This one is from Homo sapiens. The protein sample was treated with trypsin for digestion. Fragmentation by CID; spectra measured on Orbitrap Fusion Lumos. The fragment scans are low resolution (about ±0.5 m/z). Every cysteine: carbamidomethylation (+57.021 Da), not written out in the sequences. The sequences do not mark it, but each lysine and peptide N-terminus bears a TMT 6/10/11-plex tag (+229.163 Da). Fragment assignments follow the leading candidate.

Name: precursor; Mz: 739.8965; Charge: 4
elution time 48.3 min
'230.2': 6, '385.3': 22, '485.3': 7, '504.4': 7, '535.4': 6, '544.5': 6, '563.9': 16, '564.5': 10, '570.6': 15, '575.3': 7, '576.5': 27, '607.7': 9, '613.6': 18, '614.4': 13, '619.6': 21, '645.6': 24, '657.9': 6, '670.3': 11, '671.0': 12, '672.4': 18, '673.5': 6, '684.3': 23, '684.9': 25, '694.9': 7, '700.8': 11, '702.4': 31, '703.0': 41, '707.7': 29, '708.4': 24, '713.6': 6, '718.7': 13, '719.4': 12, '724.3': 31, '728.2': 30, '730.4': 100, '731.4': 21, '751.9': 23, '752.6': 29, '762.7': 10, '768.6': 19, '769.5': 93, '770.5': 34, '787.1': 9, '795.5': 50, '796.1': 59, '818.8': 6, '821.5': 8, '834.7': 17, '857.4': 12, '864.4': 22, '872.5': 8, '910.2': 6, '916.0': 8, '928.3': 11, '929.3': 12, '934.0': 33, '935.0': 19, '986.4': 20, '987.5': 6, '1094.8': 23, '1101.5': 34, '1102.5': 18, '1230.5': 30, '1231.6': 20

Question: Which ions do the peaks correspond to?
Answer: {"504.4": "y2", "575.3": "y3", "672.4": "y4", "769.5": "y5", "385.3": "y5^2", "563.9": "y6^2", "645.6": "y7^2", "702.4": "y8^2", "751.9": "y9^2", "795.5": "y10^2", "864.4": "y11^2", "576.5": "y11^3", "619.6": "y12^3", "657.9": "y13^3", "700.8": "y14^3", "872.5": "y19^3", "485.3": "b3", "857.4": "b6", "986.4": "b7", "1101.5": "b8", "1230.5": "b9", "684.3": "b10^2", "728.2": "b11^2", "834.7": "b13^2", "916.0": "b14^2", "1094.8": "b15^2", "730.4": "b15^3", "762.7": "b16^3", "768.6": "b12-H2O^2", "673.5": "y4 13C", "770.5": "y5 13C", "987.5": "b7 13C", "1102.5": "b8 13C", "1231.6": "b9 13C"}

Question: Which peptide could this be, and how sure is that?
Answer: IAAENEEDEHSVNYKPPAQK 99%

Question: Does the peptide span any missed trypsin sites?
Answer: None were missed.

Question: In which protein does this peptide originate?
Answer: Rho GDP-dissociation inhibitor 1 (ARHGDIA, P52565), residues 14 to 33.

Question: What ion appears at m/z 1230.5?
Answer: m/z 1230.5 is b9: the first 9 residues (IAAENEEDE), charge 1+.